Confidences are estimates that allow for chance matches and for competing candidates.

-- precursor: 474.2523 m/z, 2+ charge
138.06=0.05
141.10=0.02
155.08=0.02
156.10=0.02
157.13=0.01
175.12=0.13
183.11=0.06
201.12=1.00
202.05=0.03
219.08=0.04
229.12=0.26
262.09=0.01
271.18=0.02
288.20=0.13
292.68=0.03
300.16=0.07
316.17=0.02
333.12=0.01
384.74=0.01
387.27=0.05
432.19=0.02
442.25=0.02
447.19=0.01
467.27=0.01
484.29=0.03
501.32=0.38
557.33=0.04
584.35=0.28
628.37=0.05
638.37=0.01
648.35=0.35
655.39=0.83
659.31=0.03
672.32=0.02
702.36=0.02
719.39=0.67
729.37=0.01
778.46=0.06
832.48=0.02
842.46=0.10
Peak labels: 175.12 y1+; 201.12 a2+; 219.08 AM(+15.99) internal; 229.12 b2+; 262.09 M(+15.99)N internal; 271.18 y2-NH3+; 288.20 y2+; 300.16 b3+; 316.17 y5-NH3++; 333.12 AM(+15.99)N internal; 387.27 y3+; 432.19 AM(+15.99)NV internal; 442.25 p-CH4SO++; 447.19 b4+; 484.29 y4-NH3+; 501.32 y4+; 584.35 y5-CH4SO+; 648.35 y5+; 655.39 y6-CH4SO+; 702.36 y6-NH3+; 719.39 y6+; 832.48 y7+
Hits:
- DLAM(+15.99)NVLR | firm, 99%
PTMs: oxidation on M4 | Calculated mass: 946.4906 Da | Mass error: -0.6 ppm | Backbone bonds with an ion: 7 of 7 | Protein match: Fatty acid synthase (LOC113498344, A0A7E5W0P0) | Measured neutral mass: 946.490 Da | Order not shown by the fragments: none

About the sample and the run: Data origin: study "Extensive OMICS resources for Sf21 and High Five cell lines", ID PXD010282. Species in the dataset: Spodoptera frugiperda and Trichoplusia ni. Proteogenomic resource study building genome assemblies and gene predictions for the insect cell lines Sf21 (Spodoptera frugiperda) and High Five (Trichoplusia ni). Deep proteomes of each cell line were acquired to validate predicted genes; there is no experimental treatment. Sample details: strain: High Five; material: cells; extract: tryptic peptides, high pH reversed-phase prefractionated; method: MaxQuant Andromeda peak list, HCD FTMS. Digestion was done with trypsin. Where isotope peaks gave a fragment's charge, it was converted to its singly charged m/z.